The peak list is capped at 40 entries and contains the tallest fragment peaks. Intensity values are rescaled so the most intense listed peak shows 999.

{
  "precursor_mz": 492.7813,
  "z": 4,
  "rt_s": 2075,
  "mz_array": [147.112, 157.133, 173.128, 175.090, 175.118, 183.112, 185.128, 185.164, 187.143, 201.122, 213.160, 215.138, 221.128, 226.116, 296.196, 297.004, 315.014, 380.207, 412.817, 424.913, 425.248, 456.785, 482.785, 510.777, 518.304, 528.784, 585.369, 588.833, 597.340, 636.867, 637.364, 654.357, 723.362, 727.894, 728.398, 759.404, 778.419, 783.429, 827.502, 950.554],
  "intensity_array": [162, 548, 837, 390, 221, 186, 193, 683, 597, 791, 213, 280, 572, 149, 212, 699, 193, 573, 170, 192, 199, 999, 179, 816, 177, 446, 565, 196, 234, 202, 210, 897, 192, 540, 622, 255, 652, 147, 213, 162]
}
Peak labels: 175.118 is y1 +R; 585.369 is y5; 827.502 is y7 +NK; 482.785 is y8++ +H; 518.304 is y9++ +A; 597.340 is y11++ +SA; 654.357 is y12++ +N; 727.894 is y13++ +F; 778.419 is y14++ +T; 201.122 is b2 +VT; 183.112 is b2-H2O; 296.196 is b3-H2O; 173.128 is a2; 728.398 is y13++ isotope
What it could be:
1. VTLVTFNSAAHNKPSLIR (prob. 0.99)
Modified residues: none; Chemical formula: C88H146N26O25; Monoisotopic mass: 1967.0952 Da; Error: +0.4 ppm; Bond coverage: 10 of 17; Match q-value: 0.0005; Measured neutral mass: 1967.096 Da; Order not fixed by the main ion series: V1-T2, L3-V4, S8-A9, N12-K13, P14-I17

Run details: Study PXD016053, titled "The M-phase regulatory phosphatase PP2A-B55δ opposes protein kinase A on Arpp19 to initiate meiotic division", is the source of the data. Material from Xenopus laevis was analysed. Digest: trypsin. Spectra were acquired on Q Exactive Plus.